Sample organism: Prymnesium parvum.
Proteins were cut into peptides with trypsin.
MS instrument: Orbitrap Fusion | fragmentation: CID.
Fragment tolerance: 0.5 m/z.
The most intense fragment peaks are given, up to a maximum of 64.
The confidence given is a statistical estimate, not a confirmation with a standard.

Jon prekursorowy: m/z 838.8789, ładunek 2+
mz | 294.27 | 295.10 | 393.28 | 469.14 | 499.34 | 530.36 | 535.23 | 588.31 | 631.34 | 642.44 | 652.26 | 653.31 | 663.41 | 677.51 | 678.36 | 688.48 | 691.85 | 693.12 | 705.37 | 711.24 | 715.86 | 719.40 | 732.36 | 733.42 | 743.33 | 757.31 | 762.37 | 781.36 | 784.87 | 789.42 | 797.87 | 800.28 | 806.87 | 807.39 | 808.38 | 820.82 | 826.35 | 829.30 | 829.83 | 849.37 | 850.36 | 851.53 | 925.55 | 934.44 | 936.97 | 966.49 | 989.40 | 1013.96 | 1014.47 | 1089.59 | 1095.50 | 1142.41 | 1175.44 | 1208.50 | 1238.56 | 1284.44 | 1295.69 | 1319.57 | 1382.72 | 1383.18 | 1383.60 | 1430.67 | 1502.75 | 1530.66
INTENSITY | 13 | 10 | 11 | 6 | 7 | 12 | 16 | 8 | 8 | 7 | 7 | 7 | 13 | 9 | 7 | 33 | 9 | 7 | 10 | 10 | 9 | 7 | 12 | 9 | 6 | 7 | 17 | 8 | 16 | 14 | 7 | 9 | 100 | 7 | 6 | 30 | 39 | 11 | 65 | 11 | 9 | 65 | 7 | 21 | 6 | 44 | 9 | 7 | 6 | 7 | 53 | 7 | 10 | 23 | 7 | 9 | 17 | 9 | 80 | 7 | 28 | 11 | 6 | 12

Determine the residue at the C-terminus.
Lysine (K).

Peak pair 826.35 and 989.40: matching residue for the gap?
The gap is 163.05, which matches tyrosine (Y), residue mass 163.06.

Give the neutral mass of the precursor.
1675.743 Da, obtained as 2 × (m/z − 1.00728).

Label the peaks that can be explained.
y2 294.27, y3 393.28, y4 530.36, y5 631.34, y6 688.48, y7 851.53, y8 966.49, y9 1095.50, y10 1208.50, y11 1295.69, y12 1382.72, y12²⁺ 691.85, b2 295.10, b4 469.14, b6 711.24, b7 826.35, b8 989.40, b11 1284.44, b13 1530.66, a13 1502.75, precursor-H2O²⁺ 829.83

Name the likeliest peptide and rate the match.
FM(ox)SSLEDYGTHVFK
Certainty: confident, 99%
Other candidates: nothing close

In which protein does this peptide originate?
GS catalytic domain-containing protein (AB1Y20_014018, A0AB34II45), residues 28 to 41.

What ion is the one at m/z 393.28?
That peak, m/z 393.28, is y3: the last 3 residues (VFK), charge 1+.

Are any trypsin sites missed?
Count: 0.

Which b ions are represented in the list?
b2, b4, b6, b7, b8, b11 and b13.